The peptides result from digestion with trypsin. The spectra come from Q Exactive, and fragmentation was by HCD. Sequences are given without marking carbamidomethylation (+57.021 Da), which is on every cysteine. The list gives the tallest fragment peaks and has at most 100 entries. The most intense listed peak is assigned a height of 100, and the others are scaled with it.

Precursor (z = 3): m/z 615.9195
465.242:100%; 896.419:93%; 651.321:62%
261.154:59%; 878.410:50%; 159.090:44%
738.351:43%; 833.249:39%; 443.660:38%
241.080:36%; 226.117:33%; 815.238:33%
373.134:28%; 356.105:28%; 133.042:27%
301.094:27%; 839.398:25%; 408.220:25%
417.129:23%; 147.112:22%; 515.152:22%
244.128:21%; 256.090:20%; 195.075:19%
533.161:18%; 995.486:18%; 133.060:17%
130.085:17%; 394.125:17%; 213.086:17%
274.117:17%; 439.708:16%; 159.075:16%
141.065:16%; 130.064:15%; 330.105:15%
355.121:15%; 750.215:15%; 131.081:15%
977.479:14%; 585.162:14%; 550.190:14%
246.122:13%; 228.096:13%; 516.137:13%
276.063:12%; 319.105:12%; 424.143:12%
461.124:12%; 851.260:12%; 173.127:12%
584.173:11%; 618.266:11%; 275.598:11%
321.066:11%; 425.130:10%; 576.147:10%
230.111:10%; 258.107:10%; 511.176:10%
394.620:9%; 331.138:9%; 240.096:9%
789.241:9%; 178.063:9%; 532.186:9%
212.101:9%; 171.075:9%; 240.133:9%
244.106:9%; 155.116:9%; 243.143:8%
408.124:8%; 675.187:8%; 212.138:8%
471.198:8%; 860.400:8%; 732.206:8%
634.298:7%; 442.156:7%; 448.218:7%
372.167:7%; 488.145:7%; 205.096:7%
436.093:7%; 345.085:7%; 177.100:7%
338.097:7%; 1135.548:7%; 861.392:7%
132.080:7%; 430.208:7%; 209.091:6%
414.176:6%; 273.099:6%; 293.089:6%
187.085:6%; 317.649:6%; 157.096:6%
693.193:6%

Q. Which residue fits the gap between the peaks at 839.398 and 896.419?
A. The difference is 57.021, which corresponds to glycine (G), residue mass 57.021.

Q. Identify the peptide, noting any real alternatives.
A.
1. QEDCCGTVGTSWGFNK (almost certain, 99%)

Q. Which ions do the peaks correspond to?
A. 147.112 y1, 261.154 y2, 131.081 y2²⁺, 408.220 y3, 465.242 y4, 651.321 y5, 738.351 y6, 839.398 y7, 896.419 y8, 995.486 y9, 258.107 b2, 373.134 b3, 533.161 b4, 693.193 b5, 750.215 b6, 851.260 b7, 130.085 y1-NH3, 243.143 y2-H2O, 244.128 y2-NH3, 448.218 y4-NH3, 634.298 y5-NH3, 317.649 y5-NH3²⁺, 878.410 y8-H2O, 439.708 y8-H2O²⁺, 977.479 y9-H2O, 1135.548 y11-H2O, 240.096 b2-H2O, 241.080 b2-NH3, 355.121 b3-H2O, 356.105 b3-NH3, 515.152 b4-H2O, 516.137 b4-NH3, 675.187 b5-H2O, 732.206 b6-H2O, 833.249 b7-H2O, 230.111 a2, 141.065 internal GT-H2O, 157.096 internal VG, 159.075 internal GT, 177.100 internal GF-CO, 205.096 internal GF, 244.106 internal WG, 246.122 internal SW-CO, 274.117 internal SW, 276.063 internal DC, 301.094 internal CGT-H2O, 319.105 internal CGT, 321.066 internal CC, 331.138 internal SWG, 436.093 internal DCC, 133.042 immonium C(cam), 159.090 immonium W

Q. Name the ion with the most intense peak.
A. m/z 465.242 is assigned as y4, that is, the last 4 residues (GFNK), charge 1+.

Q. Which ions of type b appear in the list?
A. b2, b3, b4, b5, b6 and b7.

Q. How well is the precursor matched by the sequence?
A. The m/z should be 615.9225 in theory, so the error is -4.9 ppm.

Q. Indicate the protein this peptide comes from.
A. Latent-transforming growth factor beta-binding protein 1 (LTBP1, Q14766), residues 578 to 593.